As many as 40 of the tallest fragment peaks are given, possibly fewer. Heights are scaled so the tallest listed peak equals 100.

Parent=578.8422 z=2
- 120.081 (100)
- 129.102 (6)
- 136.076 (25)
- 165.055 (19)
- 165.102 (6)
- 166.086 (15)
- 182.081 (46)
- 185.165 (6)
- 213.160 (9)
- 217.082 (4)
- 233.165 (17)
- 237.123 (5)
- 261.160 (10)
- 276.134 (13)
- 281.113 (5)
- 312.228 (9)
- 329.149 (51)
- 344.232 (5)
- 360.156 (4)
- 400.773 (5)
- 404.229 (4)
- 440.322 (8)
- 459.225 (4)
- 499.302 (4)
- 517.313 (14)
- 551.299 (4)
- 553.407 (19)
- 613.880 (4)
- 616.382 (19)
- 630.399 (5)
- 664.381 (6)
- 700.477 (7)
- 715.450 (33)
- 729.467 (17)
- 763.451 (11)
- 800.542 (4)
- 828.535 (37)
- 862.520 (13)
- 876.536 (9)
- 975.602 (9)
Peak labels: 182.081 = y1 +Y, 329.149 = y2 +F, 276.134 = b2 +FQ, 404.229 = b3 +K, 517.313 = b4 +I, 616.382 = b5 +V, 715.450 = b6 +V, 828.535 = b7 +L, 975.602 = b8 +F, 499.302 = b4-H2O, 800.542 = a7, 185.165 = internal IV-CO, 213.160 = internal IV, 233.165 = internal LF-CO, 261.160 = internal LF, 312.228 = internal IVV, 440.322 = internal KIVV, 120.081 = imm(F), 136.076 = imm(Y)
Likeliest peptide: FQKIVVLFY, 0.99
PTMs: none; Molecular formula: C60H89N11O12; Precursor error: +0.5 ppm; Bonds covered: 7 of 8

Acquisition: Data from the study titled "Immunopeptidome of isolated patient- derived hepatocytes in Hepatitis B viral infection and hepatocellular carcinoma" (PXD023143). Material from Homo sapiens was analysed. Recorded for this sample: extract: HLA-I bound peptides (immunoprecipitation). No protease digestion was performed before the peptides were measured. These are HCD spectra acquired on Orbitrap Fusion Lumos.